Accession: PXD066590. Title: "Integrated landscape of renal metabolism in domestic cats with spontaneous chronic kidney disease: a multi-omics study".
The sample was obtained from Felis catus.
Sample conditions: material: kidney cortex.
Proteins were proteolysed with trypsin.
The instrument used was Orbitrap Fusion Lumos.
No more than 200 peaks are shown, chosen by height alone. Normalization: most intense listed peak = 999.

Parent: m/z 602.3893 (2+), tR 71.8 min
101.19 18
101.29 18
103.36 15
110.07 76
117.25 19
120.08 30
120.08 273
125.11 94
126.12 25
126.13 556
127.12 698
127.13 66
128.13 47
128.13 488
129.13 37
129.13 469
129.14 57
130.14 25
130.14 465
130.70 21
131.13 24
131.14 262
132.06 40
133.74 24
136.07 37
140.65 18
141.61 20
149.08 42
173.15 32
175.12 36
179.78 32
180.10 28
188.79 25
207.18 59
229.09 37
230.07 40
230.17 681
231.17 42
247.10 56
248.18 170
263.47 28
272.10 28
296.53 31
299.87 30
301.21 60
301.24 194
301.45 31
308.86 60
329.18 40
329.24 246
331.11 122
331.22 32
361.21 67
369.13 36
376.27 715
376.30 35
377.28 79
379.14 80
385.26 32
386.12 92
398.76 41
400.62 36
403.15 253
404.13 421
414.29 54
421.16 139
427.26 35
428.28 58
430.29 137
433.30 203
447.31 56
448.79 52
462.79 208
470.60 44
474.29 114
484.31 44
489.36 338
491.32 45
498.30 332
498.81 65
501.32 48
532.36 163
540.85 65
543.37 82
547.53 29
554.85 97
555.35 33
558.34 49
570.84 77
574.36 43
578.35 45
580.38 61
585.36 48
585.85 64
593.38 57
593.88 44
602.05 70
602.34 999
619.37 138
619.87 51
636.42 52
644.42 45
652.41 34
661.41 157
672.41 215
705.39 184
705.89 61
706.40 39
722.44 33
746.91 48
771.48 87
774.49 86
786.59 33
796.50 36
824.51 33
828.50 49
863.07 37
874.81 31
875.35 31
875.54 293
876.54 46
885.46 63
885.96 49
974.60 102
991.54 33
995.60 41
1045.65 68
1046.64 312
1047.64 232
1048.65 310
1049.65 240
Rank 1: [TMT6plex]-VTLEVGK[TMT6plex], probability 99%
Modifications: a TMT 6/10/11-plex tag on the N-terminus and a TMT 6/10/11-plex tag on K7; Chemical formula: C49[13C]8H100N10[15N]2O15; Calculated mass: 1202.7640 Da; Mass error: +0.0 ppm; Explained intensity: 45%; Bonds covered: 6 of 6; Protein's organism: Felis catus; Neutral mass: 1202.764 Da; Order taken from the database: none
Explained peaks: 376.27: y1+, 127.12: tag reporter, 230.17: cleaved tag, 126.13: tag reporter, 128.13: tag reporter, 129.13: tag reporter, 130.14: tag reporter, 875.54: y6+, 131.14: tag reporter, 329.24: b1+, 672.41: b4+, 433.30: y2+, 301.24: a1+, 532.36: y3+, 661.41: y4+, 430.29: b2+, 771.48: b5+, 774.49: y5+, 543.37: b3+, 377.28: y1+ M+1, 127.13: tag reporter, 129.14: tag reporter, 593.38: p-H2O++, 828.50: b6+, 128.13: tag reporter, 876.54: y6+ M+1, 644.42: a4+, 231.17: cleaved tag M+1, 129.13: tag reporter, 130.14: tag reporter, 126.12: tag reporter, 131.13: tag reporter